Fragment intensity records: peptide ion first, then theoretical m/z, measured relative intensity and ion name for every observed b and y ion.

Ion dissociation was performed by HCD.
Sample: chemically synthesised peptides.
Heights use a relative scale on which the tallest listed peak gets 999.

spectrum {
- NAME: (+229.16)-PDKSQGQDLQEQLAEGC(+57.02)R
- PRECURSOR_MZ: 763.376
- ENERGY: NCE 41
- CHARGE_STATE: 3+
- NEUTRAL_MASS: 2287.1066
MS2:
962.436 999 [y8]
592.251 959 [y5]
705.335 909 [y6]
1090.495 709 [y9]
392.171 699 [y3]
543.275 699 [b8(2+)]
833.393 689 [y7]
175.119 679 [y1]
1085.542 609 [b8]
785.435 549 [b5]
570.345 529 [b3]
816.376 440 [y14(2+)]
657.377 430 [b4]
521.214 410 [y4]
842.457 280 [b6]
1318.606 280 [y11]
1203.579 260 [y10]
421.732 240 [b6(2+)]
329.192 200 [b4(2+)]
}

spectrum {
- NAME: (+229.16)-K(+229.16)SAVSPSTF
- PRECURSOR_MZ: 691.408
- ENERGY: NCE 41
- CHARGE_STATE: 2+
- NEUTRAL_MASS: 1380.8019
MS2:
466.302 999 [b5(2+)]
422.786 759 [b4(2+)]
745.497 649 [b3]
844.566 410 [b4]
674.460 340 [b2]
587.428 320 [b1]
931.598 290 [b5]
558.345 280 [b7(2+)]
267.134 260 [y2]
166.086 250 [y1]
451.219 110 [y4]
514.829 80 [b6(2+)]
608.869 50 [b8(2+)]
354.166 30 [y3]
538.251 30 [y5]
1115.682 30 [b7]
}

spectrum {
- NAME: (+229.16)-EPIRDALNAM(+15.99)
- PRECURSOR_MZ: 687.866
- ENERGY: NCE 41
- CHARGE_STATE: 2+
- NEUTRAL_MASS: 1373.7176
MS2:
359.213 999 [b1]
569.825 629 [b8(2+)]
420.742 592 [b5(2+)]
569.350 542 [b3]
456.266 382 [b2]
512.803 271 [b7(2+)]
166.053 197 [y1]
1138.642 160 [b8]
605.343 123 [b9(2+)]
840.478 123 [b5]
911.515 99 [b6]
237.090 86 [y2]
1016.519 25 [y9]
}

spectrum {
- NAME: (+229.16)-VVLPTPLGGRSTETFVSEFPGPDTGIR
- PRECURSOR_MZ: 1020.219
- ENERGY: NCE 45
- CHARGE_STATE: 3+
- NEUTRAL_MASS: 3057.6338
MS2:
329.239 999 [b1]
428.307 759 [b2]
446.272 749 [y4]
175.119 500 [y1]
541.391 400 [b3]
812.426 240 [y8]
959.495 150 [y9]
739.492 130 [b5]
1175.569 70 [y11]
715.373 60 [y7]
345.224 40 [y3]
658.352 40 [y6]
288.203 30 [y2]
1088.537 30 [y10]
1274.638 30 [y12]
1421.706 30 [y13]
1522.754 30 [y14]
561.299 20 [y5]
638.444 20 [b4]
768.951 20 [b13(2+)]
893.009 20 [b15(2+)]
949.628 20 [b7]
1259.632 20 [y24(2+)]
}

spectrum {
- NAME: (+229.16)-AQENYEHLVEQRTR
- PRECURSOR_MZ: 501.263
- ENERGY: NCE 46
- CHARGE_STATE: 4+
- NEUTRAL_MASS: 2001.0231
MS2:
672.351 999 [b4]
429.266 809 [b2]
558.308 689 [b3]
301.207 669 [b1]
451.264 300 [y7(2+)]
175.119 270 [y1]
280.667 210 [y4(2+)]
519.794 210 [y8(2+)]
394.722 150 [y6(2+)]
276.167 130 [y2]
788.437 130 [y6]
560.326 90 [y4]
964.457 80 [b6]
901.521 70 [y7]
584.315 60 [y9(2+)]
689.369 60 [y5]
835.415 60 [b5]
345.188 40 [y5(2+)]
346.865 40 [y8(3+)]
551.262 30 [b7(2+)]
665.847 30 [y10(2+)]
}